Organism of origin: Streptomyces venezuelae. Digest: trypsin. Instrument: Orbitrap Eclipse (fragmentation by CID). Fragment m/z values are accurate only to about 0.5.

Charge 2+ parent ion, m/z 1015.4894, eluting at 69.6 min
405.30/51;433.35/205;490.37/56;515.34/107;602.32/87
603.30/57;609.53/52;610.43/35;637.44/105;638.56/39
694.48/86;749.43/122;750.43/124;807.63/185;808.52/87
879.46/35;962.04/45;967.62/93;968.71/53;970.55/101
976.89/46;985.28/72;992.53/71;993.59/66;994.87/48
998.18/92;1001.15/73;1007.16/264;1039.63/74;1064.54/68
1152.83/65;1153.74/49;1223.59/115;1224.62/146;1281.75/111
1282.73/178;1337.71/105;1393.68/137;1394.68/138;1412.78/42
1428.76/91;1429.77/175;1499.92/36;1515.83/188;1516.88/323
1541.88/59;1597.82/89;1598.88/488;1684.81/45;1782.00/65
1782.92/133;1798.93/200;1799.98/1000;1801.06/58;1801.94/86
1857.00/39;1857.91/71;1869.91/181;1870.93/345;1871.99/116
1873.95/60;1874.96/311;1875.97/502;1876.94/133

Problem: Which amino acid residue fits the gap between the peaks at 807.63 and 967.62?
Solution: The residue mass of cysteine (C) with carbamidomethylation is 160.03, which matches the gap of 159.99.

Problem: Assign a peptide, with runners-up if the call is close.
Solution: (+304.21)-QAFGVC(+57.02)ANEFSPADGR
Posterior probability: 99%

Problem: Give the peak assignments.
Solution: b1 (433.35), b14 (1798.93), b11 (1515.83), b5 (807.63), y7 (749.43), y11 (1223.59), b9 (1281.75), y5 (515.34), b6 (967.62), b10 (1428.76), y15 (1597.82), b5 M+1 (808.52), y6 (602.32), y9 (992.53), b8 (1152.83), b14-NH3 (1782.00), b6 M+1 (968.71), a1 (405.30), b8 M+1 (1153.74)

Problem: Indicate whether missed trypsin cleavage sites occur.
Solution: No missed cleavages.

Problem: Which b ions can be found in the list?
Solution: b1, b5, b6, b8, b9, b10, b11 and b14.